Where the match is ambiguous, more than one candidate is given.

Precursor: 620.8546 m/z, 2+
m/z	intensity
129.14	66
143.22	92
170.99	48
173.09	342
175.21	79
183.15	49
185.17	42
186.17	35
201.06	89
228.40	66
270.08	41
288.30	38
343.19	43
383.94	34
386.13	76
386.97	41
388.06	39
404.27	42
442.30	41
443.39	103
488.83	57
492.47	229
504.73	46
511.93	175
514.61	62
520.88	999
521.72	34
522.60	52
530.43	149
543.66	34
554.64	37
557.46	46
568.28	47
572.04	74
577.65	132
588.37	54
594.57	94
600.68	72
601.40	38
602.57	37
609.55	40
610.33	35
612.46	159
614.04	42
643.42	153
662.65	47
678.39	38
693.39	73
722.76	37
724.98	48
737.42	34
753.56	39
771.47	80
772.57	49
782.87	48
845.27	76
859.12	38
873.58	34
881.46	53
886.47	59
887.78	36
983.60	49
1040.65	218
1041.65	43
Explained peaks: 175.21 = y_1 +R, 288.30 = y_2 +L, 530.43 = y_4 +NQ, 643.42 = y_5 +L, 771.47 = y_6 +K, 886.47 = y_7 +D, 983.60 = y_8 +P, 492.47 = y_8²⁺, 1040.65 = y_9 +G, 520.88 = y_9²⁺, 577.65 = y_10²⁺ +I, 201.06 = b_2 +SI, 511.93 = y_9-H2O²⁺, 183.15 = b_2-H2O, 693.39 = b_7-H2O, 173.09 = a_2, 442.30 = a_5, 772.57 = y_6+i, 1041.65 = y_9+i
Putative IDs: {"SIGPDKLNQLR": 0.99}
Modified residues: none | Molecular formula: C53H93N17O17 | Calculated monoisotopic mass: 1239.6935 Da | Mass error: +0.9 ppm | Share of listed intensity explained: 56% | Cleavages seen: 9 of 10 | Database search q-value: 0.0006 | Residues the ladder does not order: N8-Q9

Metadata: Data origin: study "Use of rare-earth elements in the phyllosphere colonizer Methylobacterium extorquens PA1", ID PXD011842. Organism(s): Methylorubrum extorquens PA1. Recorded for this sample: strain: PA1; material: bacterial cells; setting: in planta (Arabidopsis thaliana phyllosphere). Enzyme: trypsin. The measurements used Orbitrap Fusion as the mass spectrometer and HCD for fragmentation. Fragment m/z values are accurate only to about 0.5.